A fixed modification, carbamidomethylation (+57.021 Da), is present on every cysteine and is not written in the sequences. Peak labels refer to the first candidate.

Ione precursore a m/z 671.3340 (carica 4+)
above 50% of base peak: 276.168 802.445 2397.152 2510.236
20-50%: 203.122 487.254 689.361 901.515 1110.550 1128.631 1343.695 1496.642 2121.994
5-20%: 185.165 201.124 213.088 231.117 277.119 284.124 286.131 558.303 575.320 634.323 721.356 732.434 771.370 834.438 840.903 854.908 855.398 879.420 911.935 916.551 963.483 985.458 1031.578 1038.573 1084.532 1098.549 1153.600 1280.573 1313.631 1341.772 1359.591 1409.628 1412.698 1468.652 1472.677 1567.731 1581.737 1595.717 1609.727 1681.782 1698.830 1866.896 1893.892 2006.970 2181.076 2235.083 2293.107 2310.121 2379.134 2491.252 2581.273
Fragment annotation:
y2 +TR: 276.168
y5 +ALD: 575.320
y6 +N: 689.361
y7 +L: 802.445
y8 +V: 901.515
y9 +H: 1038.573
y10 +D: 1153.600
y11 +C: 1313.631
y12 +V: 1412.698
y16: 1866.896
y19 +TGR: 2181.076
y20 +E: 2310.121
y21 +S: 2397.152
y22 +L: 2510.236
y23 +A: 2581.273
y4-NH3: 487.254
y20-NH3: 2293.107
y21-H2O: 2379.134
int. LS: 201.124
Best hit: TALSETGRPLEDVCDHVLNALDTR (confidence 0.99)
Modified residues: only the fixed ones
Mass error: -0.4 ppm
Matched intensity: 48%
Cleavages seen: 15 of 23
Neutral mass: 2681.307 Da
Residues the ladder does not order: T6-R8, P9-D12, A20-D22, T23-R24

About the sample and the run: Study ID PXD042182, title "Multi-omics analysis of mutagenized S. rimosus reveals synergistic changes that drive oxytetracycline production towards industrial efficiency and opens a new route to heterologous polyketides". Organism(s): Streptomyces rimosus subsp. rimosus. The enzyme used for digestion was trypsin. The spectra were recorded on Q Exactive HF. Fragments with a clear isotope pattern were recalculated as singly charged ions.